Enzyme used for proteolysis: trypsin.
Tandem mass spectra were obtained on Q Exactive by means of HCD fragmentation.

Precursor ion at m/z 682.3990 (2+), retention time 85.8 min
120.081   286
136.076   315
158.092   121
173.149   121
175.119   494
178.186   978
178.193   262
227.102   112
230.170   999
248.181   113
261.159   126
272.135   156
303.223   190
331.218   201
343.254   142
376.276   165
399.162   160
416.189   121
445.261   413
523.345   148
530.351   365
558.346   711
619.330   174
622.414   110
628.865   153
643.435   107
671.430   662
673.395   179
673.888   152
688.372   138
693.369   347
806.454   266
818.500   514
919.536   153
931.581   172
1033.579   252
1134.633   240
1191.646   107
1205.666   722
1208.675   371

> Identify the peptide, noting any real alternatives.
(+229.16)-TNLIFLSGNR, high, 99%

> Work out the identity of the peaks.
175.119 y1; 693.369 y6; 806.454 y7; 919.536 y8; 1033.579 y9; 331.218 b1; 445.261 b2; 558.346 b3; 671.430 b4; 818.500 b5; 931.581 b6; 158.092 y1-NH3; 272.135 y2-NH3; 416.189 y4-NH3; 303.223 a1; 530.351 a3; 643.435 a4; 673.395 precursor-H2O++; 673.888 precursor-NH3++; 261.159 int(IF); 120.081 F immonium; 230.170 intact tag

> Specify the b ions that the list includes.
b1, b2, b3, b4, b5 and b6.